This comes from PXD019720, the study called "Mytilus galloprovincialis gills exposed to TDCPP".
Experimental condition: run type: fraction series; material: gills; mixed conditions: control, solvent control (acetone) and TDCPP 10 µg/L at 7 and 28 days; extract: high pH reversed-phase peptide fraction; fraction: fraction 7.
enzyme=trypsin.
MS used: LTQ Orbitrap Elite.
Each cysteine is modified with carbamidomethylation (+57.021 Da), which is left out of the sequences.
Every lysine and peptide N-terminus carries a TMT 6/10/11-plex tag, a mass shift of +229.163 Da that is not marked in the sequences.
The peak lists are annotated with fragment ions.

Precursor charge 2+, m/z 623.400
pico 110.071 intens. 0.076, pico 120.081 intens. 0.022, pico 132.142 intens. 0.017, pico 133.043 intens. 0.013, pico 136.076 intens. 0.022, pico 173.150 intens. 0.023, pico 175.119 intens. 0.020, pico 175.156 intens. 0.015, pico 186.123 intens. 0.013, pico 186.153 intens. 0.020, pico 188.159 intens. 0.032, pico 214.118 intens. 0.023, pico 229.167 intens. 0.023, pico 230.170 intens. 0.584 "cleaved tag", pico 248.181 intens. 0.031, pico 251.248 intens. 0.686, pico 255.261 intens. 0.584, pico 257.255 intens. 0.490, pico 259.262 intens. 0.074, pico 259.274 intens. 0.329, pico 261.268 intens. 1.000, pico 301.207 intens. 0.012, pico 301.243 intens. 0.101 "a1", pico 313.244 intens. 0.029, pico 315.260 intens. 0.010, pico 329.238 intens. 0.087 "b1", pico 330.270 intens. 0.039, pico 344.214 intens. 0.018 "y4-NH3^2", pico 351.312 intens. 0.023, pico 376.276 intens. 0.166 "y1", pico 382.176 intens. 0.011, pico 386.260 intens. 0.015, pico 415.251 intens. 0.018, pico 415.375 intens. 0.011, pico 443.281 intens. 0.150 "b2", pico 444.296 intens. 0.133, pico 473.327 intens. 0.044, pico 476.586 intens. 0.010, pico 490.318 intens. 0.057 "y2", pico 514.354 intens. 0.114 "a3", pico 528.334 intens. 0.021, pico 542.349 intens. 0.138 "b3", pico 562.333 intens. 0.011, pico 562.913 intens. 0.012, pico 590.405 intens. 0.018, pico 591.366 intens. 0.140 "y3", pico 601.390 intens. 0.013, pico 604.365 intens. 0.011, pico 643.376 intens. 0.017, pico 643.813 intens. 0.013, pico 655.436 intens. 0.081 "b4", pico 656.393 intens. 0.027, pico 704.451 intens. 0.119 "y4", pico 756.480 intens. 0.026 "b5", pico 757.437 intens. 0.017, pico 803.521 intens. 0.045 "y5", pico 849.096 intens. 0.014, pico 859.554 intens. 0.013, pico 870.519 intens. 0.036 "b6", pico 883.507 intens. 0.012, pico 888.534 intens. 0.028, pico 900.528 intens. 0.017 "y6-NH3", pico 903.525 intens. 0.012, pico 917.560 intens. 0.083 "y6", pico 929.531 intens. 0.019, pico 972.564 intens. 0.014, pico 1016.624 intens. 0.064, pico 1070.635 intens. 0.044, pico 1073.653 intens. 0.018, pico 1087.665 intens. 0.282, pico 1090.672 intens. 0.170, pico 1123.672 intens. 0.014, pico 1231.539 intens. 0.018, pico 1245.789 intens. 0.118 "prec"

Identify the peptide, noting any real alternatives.
VNVITNK (firm)

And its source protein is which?
Lipoxygenase homology domain-containing protein 1 (MGAL_10B012751, A0A8B6EAR2), residues 358 to 364.

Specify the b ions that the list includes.
b1, b2, b3, b4, b5 and b6.

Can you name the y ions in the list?
y1, y2, y3, y4, y5 and y6.

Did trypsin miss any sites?
No, none.